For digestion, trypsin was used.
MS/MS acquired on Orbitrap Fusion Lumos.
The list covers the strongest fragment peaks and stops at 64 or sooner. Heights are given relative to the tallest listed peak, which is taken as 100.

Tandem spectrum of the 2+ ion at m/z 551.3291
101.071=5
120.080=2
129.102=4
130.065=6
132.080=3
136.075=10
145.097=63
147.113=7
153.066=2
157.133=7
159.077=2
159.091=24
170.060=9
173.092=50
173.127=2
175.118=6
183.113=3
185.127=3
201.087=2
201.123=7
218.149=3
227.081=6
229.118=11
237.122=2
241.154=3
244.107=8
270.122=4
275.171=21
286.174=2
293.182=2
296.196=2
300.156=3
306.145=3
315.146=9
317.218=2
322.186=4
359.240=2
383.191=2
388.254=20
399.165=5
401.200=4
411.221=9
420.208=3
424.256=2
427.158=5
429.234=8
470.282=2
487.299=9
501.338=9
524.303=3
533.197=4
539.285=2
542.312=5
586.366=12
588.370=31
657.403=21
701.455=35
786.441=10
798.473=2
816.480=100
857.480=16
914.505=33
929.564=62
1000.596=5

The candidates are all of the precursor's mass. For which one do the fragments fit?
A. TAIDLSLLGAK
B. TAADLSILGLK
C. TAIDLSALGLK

Result: A, TAIDLSLLGAK. Compare the matched b and y ions: 13 for A, 5 for B and 11 for C.

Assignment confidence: 0.99
Annotated peaks:
y(1)-H2O: 129.102
a(2): 145.097
y(1): 147.113
int AI-CO: 157.133
b(2): 173.092
int AI: 185.127
y(2)-NH3: 201.123
y(2): 218.149
int ID: 229.118
y(3): 275.171
b(3): 286.174
int AID: 300.156
b(4)-H2O: 383.191
y(4): 388.254
b(4): 401.200
int IDLS: 429.234
y(5): 501.338
y(6): 588.370
y(7): 701.455
y(8)-H2O: 798.473
y(8): 816.480
y(9): 929.564
y(10): 1000.596